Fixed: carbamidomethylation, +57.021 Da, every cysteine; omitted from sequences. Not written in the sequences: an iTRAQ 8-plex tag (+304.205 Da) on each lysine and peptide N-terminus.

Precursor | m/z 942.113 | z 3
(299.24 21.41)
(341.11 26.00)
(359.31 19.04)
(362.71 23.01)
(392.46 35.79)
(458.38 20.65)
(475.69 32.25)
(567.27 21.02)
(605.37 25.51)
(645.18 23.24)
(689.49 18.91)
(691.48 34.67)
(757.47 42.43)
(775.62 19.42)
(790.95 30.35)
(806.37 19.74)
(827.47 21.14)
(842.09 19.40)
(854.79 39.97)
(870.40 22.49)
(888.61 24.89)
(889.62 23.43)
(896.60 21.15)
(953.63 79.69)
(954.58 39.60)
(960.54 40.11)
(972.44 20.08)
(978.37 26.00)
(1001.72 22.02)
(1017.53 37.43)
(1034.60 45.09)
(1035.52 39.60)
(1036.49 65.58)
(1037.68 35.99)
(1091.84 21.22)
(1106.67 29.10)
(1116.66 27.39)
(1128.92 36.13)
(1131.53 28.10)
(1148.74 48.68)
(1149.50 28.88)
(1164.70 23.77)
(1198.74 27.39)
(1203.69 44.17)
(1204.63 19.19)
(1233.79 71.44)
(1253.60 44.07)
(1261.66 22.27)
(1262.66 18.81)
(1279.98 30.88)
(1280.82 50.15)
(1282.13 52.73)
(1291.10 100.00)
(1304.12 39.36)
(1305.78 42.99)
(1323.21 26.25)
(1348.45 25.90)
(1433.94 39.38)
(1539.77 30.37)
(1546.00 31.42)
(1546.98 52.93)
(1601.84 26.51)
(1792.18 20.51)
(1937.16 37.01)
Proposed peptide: DIEQYYSTQIDEM(ox)PM(ox)NVADLI [very likely]
Theoretical neutral mass: 2823.3137 Da; Matched intensity: 22%; Protein: Eukaryotic initiation factor 4A-III (Eif4a3, Q3B8Q2); Residues: 391-411; Precursor neutral mass: 2823.317 Da
Matched peaks:
(299.24 21.41) "?"
(341.11 26.00) "?"
(359.31 19.04) "?"
(362.71 23.01) "?"
(392.46 35.79) "a1+"
(458.38 20.65) "?"
(475.69 32.25) "?"
(567.27 21.02) "?"
(605.37 25.51) "?"
(645.18 23.24) "?"
(689.49 18.91) "?"
(691.48 34.67) "?"
(757.47 42.43) "?"
(775.62 19.42) "?"
(790.95 30.35) "?"
(806.37 19.74) "?"
(827.47 21.14) "?"
(842.09 19.40) "?"
(854.79 39.97) "?"
(870.40 22.49) "y8-H2O+"
(888.61 24.89) "y8+"
(889.62 23.43) "?"
(896.60 21.15) "?"
(953.63 79.69) "b5+"
(954.58 39.60) "b5+ isotope"
(960.54 40.11) "?"
(972.44 20.08) "?"
(978.37 26.00) "?"
(1001.72 22.02) "?"
(1017.53 37.43) "b14++"
(1034.60 45.09) "?"
(1035.52 39.60) "?"
(1036.49 65.58) "?"
(1037.68 35.99) "?"
(1091.84 21.22) "?"
(1106.67 29.10) "?"
(1116.66 27.39) "b6+"
(1128.92 36.13) "?"
(1131.53 28.10) "?"
(1148.74 48.68) "?"
(1149.50 28.88) "?"
(1164.70 23.77) "y10+"
(1198.74 27.39) "?"
(1203.69 44.17) "b7+"
(1204.63 19.19) "b7+ isotope"
(1233.79 71.44) "?"
(1253.60 44.07) "?"
(1261.66 22.27) "y11-H2O+"
(1262.66 18.81) "y11-H2O+ isotope"
(1279.98 30.88) "?"
(1280.82 50.15) "?"
(1282.13 52.73) "?"
(1291.10 100.00) "?"
(1304.12 39.36) "?"
(1305.78 42.99) "?"
(1323.21 26.25) "?"
(1348.45 25.90) "?"
(1433.94 39.38) "?"
(1539.77 30.37) "?"
(1546.00 31.42) "b10+"
(1546.98 52.93) "?"
(1601.84 26.51) "?"
(1792.18 20.51) "?"
(1937.16 37.01) "b13+"

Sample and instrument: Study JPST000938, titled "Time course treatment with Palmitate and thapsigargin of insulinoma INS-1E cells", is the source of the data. The biological material was derived from Rattus rattus. Experimental condition: material: INS-1E insulinoma cells; strain: INS-1E. Digestion of the proteins employed trypsin. Acquisition: CID on LTQ Orbitrap Velos. Fragments were measured at unit resolution, so match them within 0.5 m/z.